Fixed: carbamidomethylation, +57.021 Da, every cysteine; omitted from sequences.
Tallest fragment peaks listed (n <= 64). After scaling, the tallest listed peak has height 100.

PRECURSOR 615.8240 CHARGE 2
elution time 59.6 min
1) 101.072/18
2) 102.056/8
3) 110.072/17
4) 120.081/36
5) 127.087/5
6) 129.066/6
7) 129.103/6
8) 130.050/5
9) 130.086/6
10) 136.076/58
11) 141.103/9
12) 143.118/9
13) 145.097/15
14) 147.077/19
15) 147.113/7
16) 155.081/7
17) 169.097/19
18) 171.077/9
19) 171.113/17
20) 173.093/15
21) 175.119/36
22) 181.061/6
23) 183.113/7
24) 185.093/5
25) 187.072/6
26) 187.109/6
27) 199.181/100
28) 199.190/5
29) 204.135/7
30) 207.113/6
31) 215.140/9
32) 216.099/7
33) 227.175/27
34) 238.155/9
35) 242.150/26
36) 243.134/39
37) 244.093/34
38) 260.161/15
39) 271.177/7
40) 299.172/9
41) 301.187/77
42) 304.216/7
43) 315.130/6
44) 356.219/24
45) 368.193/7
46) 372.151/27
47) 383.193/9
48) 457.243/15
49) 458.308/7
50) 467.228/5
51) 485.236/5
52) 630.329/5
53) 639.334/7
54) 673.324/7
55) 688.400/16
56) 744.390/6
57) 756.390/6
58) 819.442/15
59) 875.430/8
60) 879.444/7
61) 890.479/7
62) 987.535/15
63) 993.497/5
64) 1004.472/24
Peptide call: LIEMDSQLPGK (confident)
Mods: none | Error: +0.7 ppm | Intensity explained: 33% | Source protein: Rabankyrin-5 (ANKFY1, Q9P2R3) | Location: 238-248 | Organism: Homo sapiens | Order not shown by the fragments: D5-L8
Identified fragments:
Q immonium: 101.072
E immonium: 102.056
y1-H2O: 129.103
y1-NH3: 130.086
y1: 147.113
y2-NH3: 187.109
a2: 199.181
y2: 204.135
b2: 227.175
y3: 301.187
b3: 356.219
y7: 744.390
y8: 875.430
y9: 1004.472

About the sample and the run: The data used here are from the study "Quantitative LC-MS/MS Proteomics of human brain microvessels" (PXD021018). Biological source: Homo sapiens. Digestion: trypsin. Acquisition: HCD on Q Exactive HF.